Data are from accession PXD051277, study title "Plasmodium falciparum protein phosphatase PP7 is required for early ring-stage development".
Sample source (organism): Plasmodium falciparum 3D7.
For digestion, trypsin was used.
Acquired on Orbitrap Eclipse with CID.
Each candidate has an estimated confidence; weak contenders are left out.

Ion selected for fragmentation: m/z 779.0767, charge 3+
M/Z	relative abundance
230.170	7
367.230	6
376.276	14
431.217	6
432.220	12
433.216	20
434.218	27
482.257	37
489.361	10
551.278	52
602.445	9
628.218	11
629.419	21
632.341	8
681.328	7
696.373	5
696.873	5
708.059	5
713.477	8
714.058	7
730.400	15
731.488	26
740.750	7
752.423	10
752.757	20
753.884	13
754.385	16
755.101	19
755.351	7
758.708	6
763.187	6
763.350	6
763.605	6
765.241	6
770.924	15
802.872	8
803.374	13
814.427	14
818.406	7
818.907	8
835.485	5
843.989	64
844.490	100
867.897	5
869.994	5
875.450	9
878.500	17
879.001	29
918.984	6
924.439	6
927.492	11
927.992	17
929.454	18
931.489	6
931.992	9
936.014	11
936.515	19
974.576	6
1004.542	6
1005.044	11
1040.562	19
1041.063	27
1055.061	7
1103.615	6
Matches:
  [TMT6plex]-HDS[Phospho]PK[TMT6plex]EEQDELIK[TMT6plex], 99%
Modifications: a TMT 6/10/11-plex tag on the N-terminus, phosphorylation on S3, a TMT 6/10/11-plex tag on K5 and a TMT 6/10/11-plex tag on K13
Chemical formula: C90[13C]12H167N21[15N]3O35P
Precursor mass error: +0.2 ppm
Matched intensity: 60%
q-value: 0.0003
Protein: Uncharacterized protein (PF3D7_0824800, Q8IB82)
Position in protein: 428-440
Organism: Plasmodium falciparum
Residues whose order the peaks leave open: P4-E6, Q8-D9
Ions assigned: 844.490 [y10++ 13C] | 843.989 [y10++] | 551.278 [b3-H3PO4] | 482.257 [b2] | 879.001 [y11-H3PO4++ 13C] | 731.488 [y4] | 936.515 [y12-H3PO4++ 13C] | 927.992 [y11++ 13C] | 878.500 [y11-H3PO4++] | 754.385 [b9-H3PO4++ 13C] | 376.276 [y1] | 753.884 [b9-H3PO4++] | 803.374 [b9++ 13C] | 927.492 [y11++] | 936.014 [y12-H3PO4++] | 489.361 [y2] | 931.992 [b12-H3PO4++ 13C] | 602.445 [y3] | 802.872 [b9++] | 713.477 [y4-H2O] | 818.907 [b10-H3PO4++ 13C] | 632.341 [b7-H3PO4++] | 681.328 [b7++] | 230.170 [whole tag] | 818.406 [b10-H3PO4++] | 1103.615 [y7] | 931.489 [b12-H3PO4++] | 367.230 [b1] | 974.576 [y6] | 696.873 [b8-H3PO4++ 13C] | 696.373 [b8-H3PO4++]